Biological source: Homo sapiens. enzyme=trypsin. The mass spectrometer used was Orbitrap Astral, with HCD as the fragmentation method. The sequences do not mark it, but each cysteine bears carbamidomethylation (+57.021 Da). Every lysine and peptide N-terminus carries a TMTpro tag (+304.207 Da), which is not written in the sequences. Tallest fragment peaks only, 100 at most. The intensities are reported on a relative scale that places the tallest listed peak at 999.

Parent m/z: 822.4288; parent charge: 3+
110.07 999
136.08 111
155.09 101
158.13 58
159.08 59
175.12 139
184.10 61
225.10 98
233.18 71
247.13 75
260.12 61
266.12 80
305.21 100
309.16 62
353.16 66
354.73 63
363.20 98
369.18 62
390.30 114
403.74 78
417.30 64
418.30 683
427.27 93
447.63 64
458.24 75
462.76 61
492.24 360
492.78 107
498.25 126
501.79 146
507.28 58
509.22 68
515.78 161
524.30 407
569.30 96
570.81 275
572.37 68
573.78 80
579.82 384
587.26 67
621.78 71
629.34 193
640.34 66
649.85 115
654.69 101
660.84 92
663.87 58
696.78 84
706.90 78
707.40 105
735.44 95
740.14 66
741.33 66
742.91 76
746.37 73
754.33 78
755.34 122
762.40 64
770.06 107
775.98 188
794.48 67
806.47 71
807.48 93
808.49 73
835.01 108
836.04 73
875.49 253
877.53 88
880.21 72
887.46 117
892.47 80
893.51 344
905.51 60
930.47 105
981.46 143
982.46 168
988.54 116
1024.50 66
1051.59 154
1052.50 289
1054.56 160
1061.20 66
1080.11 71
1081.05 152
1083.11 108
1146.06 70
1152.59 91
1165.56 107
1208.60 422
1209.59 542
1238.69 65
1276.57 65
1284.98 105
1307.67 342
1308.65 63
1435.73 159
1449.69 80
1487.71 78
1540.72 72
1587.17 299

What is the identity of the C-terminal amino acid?
Arginine, written R.

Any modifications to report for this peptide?
The answer is no.

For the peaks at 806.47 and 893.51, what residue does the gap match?
Difference 87.04, in line with serine (S) (residue mass 87.03).

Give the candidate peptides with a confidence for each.
LPGYASHQVGVAGAVFDESTR
Estimated probability: 99%

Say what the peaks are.
110.07,Imm-H
136.08,Imm-Y
159.08,AS internal
175.12,y1
225.10,SH internal
266.12,HQ internal
305.21,intact tag
353.16,SHQ internal
363.20,y3
390.30,a1
418.30,b1
492.24,y4
515.78,b7++
570.81,b8-H2O++
572.37,b3
579.82,b8++
629.34,b9++
707.40,b11++
735.44,b4
742.91,b12++
754.33,y6
806.47,b5
875.49,b6-H2O
893.51,b6
981.46,y9
982.46,y9 iso1
1024.50,y20++
1052.50,y10
1208.60,y12
1209.59,y12 iso1
1307.67,y13
1435.73,y14

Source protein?
Nucleoside diphosphate-linked moiety X motif 6 (NUDT6, P53370), residues 136 to 156.